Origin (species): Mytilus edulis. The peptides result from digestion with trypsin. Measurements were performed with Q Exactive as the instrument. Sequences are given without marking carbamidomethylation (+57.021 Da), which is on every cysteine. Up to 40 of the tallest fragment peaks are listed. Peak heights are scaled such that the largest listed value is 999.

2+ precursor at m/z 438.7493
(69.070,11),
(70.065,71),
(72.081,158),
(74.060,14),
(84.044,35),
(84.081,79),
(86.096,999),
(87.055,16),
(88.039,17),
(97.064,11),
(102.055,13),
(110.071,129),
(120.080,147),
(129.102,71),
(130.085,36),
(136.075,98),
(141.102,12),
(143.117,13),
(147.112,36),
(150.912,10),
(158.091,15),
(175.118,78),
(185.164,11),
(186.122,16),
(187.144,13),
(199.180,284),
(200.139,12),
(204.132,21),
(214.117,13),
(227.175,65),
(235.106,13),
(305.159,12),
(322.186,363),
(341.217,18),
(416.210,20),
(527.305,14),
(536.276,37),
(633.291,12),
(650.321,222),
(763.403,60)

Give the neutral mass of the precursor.
Neutral mass: 875.484 Da; formula: (m/z − 1.00728) × 2.

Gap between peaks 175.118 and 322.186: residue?
The gap equals 147.068 and corresponds to phenylalanine (F), which has a residue mass of 147.068.

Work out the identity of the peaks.
y1 +R at 175.118; y2 +F at 322.186; y4 +VD at 536.276; y5 +N at 650.321; y6 +L at 763.403; b2 +LL at 227.175; b3 +N at 341.217; y1-NH3 at 158.091; y2-NH3 at 305.159; y5-NH3 at 633.291; a2 at 199.180; internal-NV-CO at 186.122; internal-NV at 214.117; immonium V at 72.081; immonium L/I at 86.096; immonium N at 87.055; immonium D at 88.039; immonium F at 120.080

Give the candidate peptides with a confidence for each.
LLNVDFR
Confidence in the match: very strong, 98%

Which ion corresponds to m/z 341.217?
m/z 341.217 is due to b3, that is, the first 3 residues (LLN), charge 1+.